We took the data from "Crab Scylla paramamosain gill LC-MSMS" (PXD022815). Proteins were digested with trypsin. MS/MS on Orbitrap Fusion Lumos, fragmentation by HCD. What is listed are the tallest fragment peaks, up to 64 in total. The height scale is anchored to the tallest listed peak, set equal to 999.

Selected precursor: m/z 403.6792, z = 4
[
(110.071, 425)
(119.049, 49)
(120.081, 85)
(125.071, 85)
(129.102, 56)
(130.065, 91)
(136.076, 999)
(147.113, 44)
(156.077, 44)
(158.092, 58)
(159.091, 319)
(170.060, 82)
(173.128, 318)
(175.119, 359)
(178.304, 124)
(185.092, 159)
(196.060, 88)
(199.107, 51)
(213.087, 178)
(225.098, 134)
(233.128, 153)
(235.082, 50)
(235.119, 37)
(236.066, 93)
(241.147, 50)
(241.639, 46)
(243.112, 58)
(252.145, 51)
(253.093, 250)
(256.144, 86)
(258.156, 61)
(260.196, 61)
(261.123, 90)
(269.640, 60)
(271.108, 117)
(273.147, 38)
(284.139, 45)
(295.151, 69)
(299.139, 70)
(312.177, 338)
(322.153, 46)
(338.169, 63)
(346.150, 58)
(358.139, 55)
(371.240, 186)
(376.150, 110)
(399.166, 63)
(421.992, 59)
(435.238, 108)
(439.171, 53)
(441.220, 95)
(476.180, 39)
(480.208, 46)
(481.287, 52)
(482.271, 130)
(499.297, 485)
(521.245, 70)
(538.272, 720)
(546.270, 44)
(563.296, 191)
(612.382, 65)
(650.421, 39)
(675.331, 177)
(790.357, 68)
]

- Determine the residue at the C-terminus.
  It is arginine (R).

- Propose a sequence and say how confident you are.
  DPYYPWDHPEHR
P(correct): 0.99

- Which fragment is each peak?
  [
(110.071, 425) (imm. H)
(119.049, 49) (?)
(120.081, 85) (?)
(125.071, 85) (?)
(129.102, 56) (?)
(130.065, 91) (?)
(136.076, 999) (imm. Y)
(147.113, 44) (?)
(156.077, 44) (?)
(158.092, 58) (y1-NH3)
(159.091, 319) (imm. W)
(170.060, 82) (?)
(173.128, 318) (?)
(175.119, 359) (y1)
(178.304, 124) (?)
(185.092, 159) (a2)
(196.060, 88) (?)
(199.107, 51) (?)
(213.087, 178) (b2)
(225.098, 134) (int. DH-CO)
(233.128, 153) (?)
(235.082, 50) (?)
(235.119, 37) (int. HP)
(236.066, 93) (?)
(241.147, 50) (?)
(241.639, 46) (?)
(243.112, 58) (?)
(252.145, 51) (?)
(253.093, 250) (int. DH)
(256.144, 86) (int. PW-CO)
(258.156, 61) (?)
(260.196, 61) (?)
(261.123, 90) (y4-NH3 2+)
(269.640, 60) (y4 2+)
(271.108, 117) (?)
(273.147, 38) (?)
(284.139, 45) (int. PW)
(295.151, 69) (y2-NH3)
(299.139, 70) (?)
(312.177, 338) (y2)
(322.153, 46) (?)
(338.169, 63) (y5 2+)
(346.150, 58) (?)
(358.139, 55) (b3-H2O)
(371.240, 186) (?)
(376.150, 110) (b3)
(399.166, 63) (int. PWD)
(421.992, 59) (?)
(435.238, 108) (?)
(439.171, 53) (int. WDH)
(441.220, 95) (y3)
(476.180, 39) (?)
(480.208, 46) (y7-NH3 2+)
(481.287, 52) (?)
(482.271, 130) (?)
(499.297, 485) (?)
(521.245, 70) (y4-NH3)
(538.272, 720) (y4)
(546.270, 44) (?)
(563.296, 191) (?)
(612.382, 65) (?)
(650.421, 39) (?)
(675.331, 177) (y5)
(790.357, 68) (y6)
]

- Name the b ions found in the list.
  b2 and b3.

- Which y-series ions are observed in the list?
  y1, y2, y3, y4, y5 and y6.

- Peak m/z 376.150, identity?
  The signal at m/z 376.150 is annotated b3: the first 3 residues (DPY), charge 1+.

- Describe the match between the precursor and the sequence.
  -1.6 ppm, based on a calculated m/z of 403.6798.